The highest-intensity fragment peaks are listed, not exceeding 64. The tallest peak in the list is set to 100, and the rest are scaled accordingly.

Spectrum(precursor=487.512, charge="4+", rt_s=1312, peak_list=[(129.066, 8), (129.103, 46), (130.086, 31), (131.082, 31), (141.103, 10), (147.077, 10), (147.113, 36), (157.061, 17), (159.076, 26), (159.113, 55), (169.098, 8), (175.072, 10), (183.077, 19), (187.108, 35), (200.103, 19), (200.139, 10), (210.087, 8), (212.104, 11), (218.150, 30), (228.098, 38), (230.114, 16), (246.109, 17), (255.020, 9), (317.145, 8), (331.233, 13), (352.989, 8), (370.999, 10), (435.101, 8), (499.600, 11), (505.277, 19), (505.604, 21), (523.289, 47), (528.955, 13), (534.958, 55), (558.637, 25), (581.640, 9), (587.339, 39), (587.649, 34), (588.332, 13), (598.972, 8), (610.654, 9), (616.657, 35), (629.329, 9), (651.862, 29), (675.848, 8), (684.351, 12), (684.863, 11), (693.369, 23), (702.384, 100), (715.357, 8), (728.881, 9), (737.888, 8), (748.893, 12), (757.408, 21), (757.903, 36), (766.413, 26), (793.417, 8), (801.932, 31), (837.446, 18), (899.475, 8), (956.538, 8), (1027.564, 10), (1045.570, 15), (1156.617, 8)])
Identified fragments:
m/z 129.103: y1-H2O
m/z 130.086: y1-NH3
m/z 131.082: int(SA-CO)
m/z 147.077: int(SS-CO)
m/z 147.113: y1
m/z 157.061: int(SS-H2O)
m/z 159.076: int(SA)
m/z 159.113: a2
m/z 169.098: b2-H2O
m/z 175.072: int(SS)
m/z 187.108: b2
m/z 200.103: int(AQ)
m/z 200.139: y2-H2O
m/z 212.104: int(QT-H2O)
m/z 218.150: y2
m/z 228.098: int(SSA-H2O)
m/z 230.114: int(QT)
m/z 246.109: int(SSA)
m/z 317.145: int(TQS)
m/z 331.233: y3
m/z 523.289: y10^2+
m/z 534.958: y15^3+
m/z 558.637: y16^3+
m/z 587.339: y11^2+
m/z 587.649: y17^3+
m/z 616.657: y18^3+
m/z 651.862: y12^2+
m/z 702.384: y13^2+
m/z 757.903: y14-NH3^2+
m/z 766.413: y14^2+
m/z 793.417: y15-NH3^2+
m/z 801.932: y15^2+
m/z 837.446: y16^2+
m/z 1027.564: y10-H2O
m/z 1045.570: y10
Top hit: VSSAAQTEKGGRTQSQLAK - 99%
Modified residues: none
Chemical formula: C79H139N27O30
Calculated monoisotopic mass: 1946.0181 Da
Explained intensity: 75%
Bonds covered: 12 of 18
Source protein: Glutaryl-CoA dehydrogenase, mitochondrial (GCDH, Q92947)
Location: 24-42
Observed mass: 1946.019 Da

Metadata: The sample was sourced from Homo sapiens. Fragmentation | HCD.